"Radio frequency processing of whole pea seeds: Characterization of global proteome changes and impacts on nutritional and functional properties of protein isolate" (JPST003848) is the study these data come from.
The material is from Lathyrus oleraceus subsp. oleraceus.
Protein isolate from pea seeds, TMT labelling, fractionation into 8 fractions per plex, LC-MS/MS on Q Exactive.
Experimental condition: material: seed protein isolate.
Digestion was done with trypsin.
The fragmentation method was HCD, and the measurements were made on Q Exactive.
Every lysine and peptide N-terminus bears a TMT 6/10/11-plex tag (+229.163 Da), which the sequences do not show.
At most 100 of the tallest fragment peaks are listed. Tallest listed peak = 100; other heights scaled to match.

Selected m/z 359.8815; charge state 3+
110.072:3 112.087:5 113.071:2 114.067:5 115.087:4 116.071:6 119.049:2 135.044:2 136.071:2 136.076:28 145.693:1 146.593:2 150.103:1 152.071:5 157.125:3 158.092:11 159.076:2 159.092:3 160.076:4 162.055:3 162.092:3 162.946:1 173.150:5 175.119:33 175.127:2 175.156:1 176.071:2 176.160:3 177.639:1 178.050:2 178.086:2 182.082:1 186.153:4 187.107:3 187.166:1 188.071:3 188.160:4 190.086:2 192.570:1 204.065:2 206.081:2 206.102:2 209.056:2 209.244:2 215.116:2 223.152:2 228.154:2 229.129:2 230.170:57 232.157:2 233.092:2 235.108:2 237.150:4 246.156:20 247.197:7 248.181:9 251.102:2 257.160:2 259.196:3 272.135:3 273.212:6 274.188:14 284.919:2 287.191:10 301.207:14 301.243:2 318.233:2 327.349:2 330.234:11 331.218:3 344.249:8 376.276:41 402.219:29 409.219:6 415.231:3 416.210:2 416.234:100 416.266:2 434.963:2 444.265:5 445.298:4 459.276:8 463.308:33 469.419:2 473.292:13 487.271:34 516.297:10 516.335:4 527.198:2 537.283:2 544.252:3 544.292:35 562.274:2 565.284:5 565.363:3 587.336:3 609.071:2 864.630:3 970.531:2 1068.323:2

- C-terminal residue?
  Lysine (K)

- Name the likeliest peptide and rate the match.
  {"ADAGASK": "very likely, 95%"}

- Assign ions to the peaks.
  * 223.152 = y2-18^2
* 230.170 = whole tag
* 232.157 = y2^2
* 273.212 = a1
* 301.207 = b1
* 376.276 = y1
* 416.234 = b2
* 445.298 = y2-18
* 459.276 = a3
* 463.308 = y2
* 487.271 = b3
* 516.297 = a4
* 516.335 = y3-18
* 544.292 = b4

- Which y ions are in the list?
  y1 and y2.

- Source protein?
  Eukaryotic translation initiation factor 5A (KIW84_040257, A0A9D4X4R1, Pisum sativum), residues 12 to 18 (other genes whose proteins hold it: 3).